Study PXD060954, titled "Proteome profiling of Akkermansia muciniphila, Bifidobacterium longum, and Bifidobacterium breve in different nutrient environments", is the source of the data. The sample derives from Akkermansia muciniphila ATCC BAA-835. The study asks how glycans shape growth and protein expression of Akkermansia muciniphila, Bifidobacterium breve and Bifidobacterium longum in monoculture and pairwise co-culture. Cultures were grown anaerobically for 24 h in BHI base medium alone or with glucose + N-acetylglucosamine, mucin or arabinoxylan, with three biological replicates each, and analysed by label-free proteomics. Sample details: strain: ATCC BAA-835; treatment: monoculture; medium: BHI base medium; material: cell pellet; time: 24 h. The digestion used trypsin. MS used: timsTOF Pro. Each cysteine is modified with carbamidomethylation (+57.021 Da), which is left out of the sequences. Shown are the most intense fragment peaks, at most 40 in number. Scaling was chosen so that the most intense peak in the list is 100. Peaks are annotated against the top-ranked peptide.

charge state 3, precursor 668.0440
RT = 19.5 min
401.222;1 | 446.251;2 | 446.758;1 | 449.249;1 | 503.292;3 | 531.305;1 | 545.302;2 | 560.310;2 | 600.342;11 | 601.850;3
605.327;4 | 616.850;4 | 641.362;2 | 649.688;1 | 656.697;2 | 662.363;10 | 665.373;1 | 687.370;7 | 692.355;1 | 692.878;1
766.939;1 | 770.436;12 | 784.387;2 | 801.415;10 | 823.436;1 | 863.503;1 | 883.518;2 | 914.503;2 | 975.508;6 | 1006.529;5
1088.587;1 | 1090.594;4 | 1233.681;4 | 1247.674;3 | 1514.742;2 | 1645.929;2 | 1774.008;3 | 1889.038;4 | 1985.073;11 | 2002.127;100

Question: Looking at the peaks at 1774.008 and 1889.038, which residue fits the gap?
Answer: Delta = 115.030; match: aspartate (D) (residue mass 115.027).

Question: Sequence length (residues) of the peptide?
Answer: Residues: 18.

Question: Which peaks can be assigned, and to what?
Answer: 446.251 is b8++, 560.310 is b10++, 616.850 is b11++, 641.362 is b6, 662.363 is precursor-NH3+++, 665.373 is b12++, 770.436 is y7, 883.518 is y8, 1006.529 is b9, 1645.929 is y15, 1774.008 is y16, 1889.038 is y17, 2002.127 is precursor

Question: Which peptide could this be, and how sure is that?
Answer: LDKNAVLHDLLPTNITPK (probable, 90%)

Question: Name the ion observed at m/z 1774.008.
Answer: The ion observed at m/z 1774.008 is y16. It represents the last 16 residues (KNAVLHDLLPTNITPK), charge 1+.

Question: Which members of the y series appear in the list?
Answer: y7, y8, y15, y16 and y17.

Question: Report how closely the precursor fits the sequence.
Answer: The calculated value is m/z 668.0492, and the resulting error is -7.8 ppm.